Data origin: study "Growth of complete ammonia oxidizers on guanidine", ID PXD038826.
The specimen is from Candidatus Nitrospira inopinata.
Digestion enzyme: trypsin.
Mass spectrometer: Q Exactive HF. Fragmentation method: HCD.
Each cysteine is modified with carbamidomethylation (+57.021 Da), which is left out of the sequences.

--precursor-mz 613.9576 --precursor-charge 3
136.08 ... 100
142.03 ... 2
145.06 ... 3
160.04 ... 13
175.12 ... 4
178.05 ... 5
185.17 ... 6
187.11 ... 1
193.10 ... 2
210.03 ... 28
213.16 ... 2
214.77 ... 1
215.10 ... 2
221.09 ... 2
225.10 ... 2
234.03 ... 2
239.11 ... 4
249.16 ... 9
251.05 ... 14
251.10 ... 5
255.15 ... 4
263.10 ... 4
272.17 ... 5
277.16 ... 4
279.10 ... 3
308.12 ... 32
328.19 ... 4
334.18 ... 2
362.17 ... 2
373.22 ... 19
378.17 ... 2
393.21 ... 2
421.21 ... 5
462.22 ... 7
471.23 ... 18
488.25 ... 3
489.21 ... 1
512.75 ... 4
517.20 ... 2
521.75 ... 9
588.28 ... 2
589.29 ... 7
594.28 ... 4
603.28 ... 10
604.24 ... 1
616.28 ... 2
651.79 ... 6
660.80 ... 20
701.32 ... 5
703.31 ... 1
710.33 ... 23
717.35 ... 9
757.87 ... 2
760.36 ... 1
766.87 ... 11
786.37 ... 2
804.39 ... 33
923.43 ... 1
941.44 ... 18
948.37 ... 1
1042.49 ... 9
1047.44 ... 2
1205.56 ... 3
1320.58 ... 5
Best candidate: SGYLVDYTHSQTDTPR
P(correct): 99%
Other possibilities: none in contention
Modified residues: none
Molecular formula: C79H118N22O29
Theoretical neutral mass: 1838.8435 Da
Mass error: +4.1 ppm
Intensity explained: 84%
Source protein: Putative Iron(III) dicitrate transport protein FecA (NITINOP_1884, A0A0S4KUJ1)
Residues: 235-250
Neutral mass: 1838.851 Da
Stretches of unproven order: S1-G2
Assigned peaks:
136.08 → imm(Y)
145.06 → b2
175.12 → y1
185.17 → LV-CO internal
187.11 → VD-CO internal
193.10 → GY-CO internal
213.16 → LV internal
215.10 → VD internal
221.09 → GY internal
225.10 → HS internal
239.11 → TH internal
249.16 → YL-CO internal
251.10 → DY-CO internal
255.15 → y2-NH3
272.17 → y2
277.16 → YL internal
279.10 → DY internal
308.12 → b3
328.19 → LVD internal
334.18 → GYL internal
373.22 → y3
378.17 → VDY internal
393.21 → a4
421.21 → b4
462.22 → y8-H2O 2+
471.23 → y8 2+
488.25 → y4
489.21 → YTHS internal
512.75 → y9-H2O 2+
517.20 → DYTH internal
521.75 → y9 2+
589.29 → y5
594.28 → y10-H2O 2+
603.28 → y10 2+
651.79 → y11-H2O 2+
660.80 → y11 2+
701.32 → y12-H2O 2+
710.33 → y12 2+
717.35 → y6
757.87 → y13-H2O 2+
766.87 → y13 2+
786.37 → y7-H2O
804.39 → y7
923.43 → y8-H2O
941.44 → y8
1042.49 → y9
1205.56 → y10
1320.58 → y11